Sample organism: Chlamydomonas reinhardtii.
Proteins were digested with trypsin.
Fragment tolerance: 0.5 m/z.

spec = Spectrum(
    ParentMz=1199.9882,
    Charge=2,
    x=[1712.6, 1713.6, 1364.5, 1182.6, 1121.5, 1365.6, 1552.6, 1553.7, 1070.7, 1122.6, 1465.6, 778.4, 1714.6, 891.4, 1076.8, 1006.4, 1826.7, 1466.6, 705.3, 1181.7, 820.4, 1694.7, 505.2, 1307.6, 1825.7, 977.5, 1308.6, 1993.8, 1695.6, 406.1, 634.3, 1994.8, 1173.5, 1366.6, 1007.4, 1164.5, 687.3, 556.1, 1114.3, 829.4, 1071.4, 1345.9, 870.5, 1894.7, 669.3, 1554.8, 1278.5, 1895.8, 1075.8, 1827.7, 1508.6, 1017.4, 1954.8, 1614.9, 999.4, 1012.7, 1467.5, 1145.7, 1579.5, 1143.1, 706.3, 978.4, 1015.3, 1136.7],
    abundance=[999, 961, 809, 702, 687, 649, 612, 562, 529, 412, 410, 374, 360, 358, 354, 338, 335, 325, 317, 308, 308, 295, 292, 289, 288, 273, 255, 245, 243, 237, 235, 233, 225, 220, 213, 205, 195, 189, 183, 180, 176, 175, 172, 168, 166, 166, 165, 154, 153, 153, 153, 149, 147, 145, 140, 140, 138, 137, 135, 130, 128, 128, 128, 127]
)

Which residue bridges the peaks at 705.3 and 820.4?
Between the peaks lies a gap of 115.1, matching aspartate (D), for which the residue mass is 115.0.

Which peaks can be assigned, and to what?
406.1 y3 | 505.2 y4 | 556.1 b6-18 | 634.3 y5 | 669.3 b7-18 | 687.3 b7 | 705.3 y6 | 706.3 y6+i | 820.4 y7 | 829.4 b8-18 | 891.4 y8 | 977.5 y18^2 | 1006.4 y9 | 1017.4 b10-18 | 1070.7 y19^2 | 1114.3 y20^2 | 1121.5 y10 | 1122.6 y10+i | 1278.5 b12 | 1307.6 y11 | 1308.6 y11+i | 1364.5 y12 | 1365.6 y12+i | 1465.6 y13 | 1466.6 y13+i | 1508.6 b14 | 1552.6 y14 | 1553.7 y14+i | 1579.5 b15 | 1694.7 b16 | 1712.6 y15 | 1713.6 y15+i | 1825.7 y16 | 1826.7 y16+i | 1894.7 b18 | 1895.8 b18+i | 1993.8 b19 | 1994.8 b19+i

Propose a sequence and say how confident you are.
1) DGSWGAIC(+57.02)STGWDDADAEVAC(+57.02)R	confident

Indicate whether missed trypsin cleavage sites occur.
None present.

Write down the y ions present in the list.
y3, y4, y5, y6, y7, y8, y9, y10, y11, y12, y13, y14, y15, y16, y18, y19 and y20.